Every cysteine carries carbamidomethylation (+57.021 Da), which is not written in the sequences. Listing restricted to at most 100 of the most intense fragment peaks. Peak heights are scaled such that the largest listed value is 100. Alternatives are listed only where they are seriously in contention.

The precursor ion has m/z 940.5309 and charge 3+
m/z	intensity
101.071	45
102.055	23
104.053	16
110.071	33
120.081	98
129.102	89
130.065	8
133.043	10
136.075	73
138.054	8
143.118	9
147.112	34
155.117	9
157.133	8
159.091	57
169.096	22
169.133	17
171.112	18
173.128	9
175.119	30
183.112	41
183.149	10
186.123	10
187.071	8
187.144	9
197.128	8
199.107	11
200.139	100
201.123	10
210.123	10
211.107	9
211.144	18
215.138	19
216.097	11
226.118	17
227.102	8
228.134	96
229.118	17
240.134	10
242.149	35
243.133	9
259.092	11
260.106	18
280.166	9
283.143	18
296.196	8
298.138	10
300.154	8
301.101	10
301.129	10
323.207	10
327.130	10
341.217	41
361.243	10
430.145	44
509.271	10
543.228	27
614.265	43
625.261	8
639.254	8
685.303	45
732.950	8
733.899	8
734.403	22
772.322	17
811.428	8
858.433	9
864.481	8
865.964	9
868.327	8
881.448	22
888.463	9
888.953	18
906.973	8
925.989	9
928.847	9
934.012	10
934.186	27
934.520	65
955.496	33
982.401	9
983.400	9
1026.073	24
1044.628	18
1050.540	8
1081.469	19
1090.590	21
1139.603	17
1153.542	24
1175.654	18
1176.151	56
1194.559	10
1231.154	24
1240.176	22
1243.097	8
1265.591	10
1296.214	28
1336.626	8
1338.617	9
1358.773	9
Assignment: QVIQGLEALKNEHNSILQSLLETLK picked at isotope +1, probability 90%
Chemical formula: C124H212N34O40; Share of listed intensity explained: 39%; Protein match: Kinesin light chain 1 (KLC1, Q07866); Neutral mass: 2818.571 Da (M+1 peak)
Peak annotations: a2 200.139 | b2 228.134 | y1-18 129.102 | prec-17^3 934.520 | y21^2 13C 1176.151 | a1 101.071 | b3 341.217 | y1 147.112 | imm(H) 110.071 | y23^2 1296.214 | prec-18^3 934.186 | y18^2 1026.073 | y22-17^2 1231.154 | imm(E) 102.055 | y19^2 1090.590 | y9 1044.628 | y21^2 1175.654 | y3 361.243 | y16^2 934.012 | b2-18 210.123 | b3-18 323.207 | b5-17 509.271 | b2-17 211.107 | y12 1358.773 | internal-GLE 300.154 | y23^3 864.481

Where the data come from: The sample was sourced from Homo sapiens. Proteins were proteolysed with trypsin. These are HCD spectra.